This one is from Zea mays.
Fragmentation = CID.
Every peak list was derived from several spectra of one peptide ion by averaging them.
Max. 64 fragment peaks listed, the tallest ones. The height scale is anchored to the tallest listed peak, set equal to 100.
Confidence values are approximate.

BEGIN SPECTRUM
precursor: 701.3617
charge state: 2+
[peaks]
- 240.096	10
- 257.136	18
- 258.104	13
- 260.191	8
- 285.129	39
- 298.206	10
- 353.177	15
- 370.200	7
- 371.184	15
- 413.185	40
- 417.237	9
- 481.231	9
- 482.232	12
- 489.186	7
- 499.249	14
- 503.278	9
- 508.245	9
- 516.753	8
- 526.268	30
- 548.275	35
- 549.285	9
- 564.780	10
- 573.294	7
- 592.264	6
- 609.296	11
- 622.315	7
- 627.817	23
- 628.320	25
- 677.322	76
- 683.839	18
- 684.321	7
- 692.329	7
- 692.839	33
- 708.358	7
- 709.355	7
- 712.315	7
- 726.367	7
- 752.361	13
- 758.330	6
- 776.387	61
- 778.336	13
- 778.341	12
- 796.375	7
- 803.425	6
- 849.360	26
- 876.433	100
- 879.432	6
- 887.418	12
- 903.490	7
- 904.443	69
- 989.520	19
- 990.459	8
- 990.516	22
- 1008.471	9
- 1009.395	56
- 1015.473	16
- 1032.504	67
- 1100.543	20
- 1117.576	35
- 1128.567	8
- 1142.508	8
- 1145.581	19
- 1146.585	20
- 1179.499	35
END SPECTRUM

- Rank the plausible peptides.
  FHQLPEFDQLK (prob. 0.99)

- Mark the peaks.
  a2 = 257.136, y2 = 260.191, b2 = 285.129, b3 = 413.185, PEFD internal = 489.186, y4 = 503.278, b4-H2O = 508.245, b4 = 526.268, y10++ = 627.817, y10++ isotope = 628.320, precursor-H2O++ = 692.329, precursor-NH3++ = 692.839, b6 = 752.361, y7 = 876.433, y8 = 989.520, y8 isotope = 990.516, y9-NH3 = 1100.543, y9 = 1117.576, b9 = 1142.508

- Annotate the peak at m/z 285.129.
  The annotation at m/z 285.129 is b2, which stands for the first 2 residues (FH), charge 1+.

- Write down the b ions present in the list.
  b2, b3, b4, b6 and b9.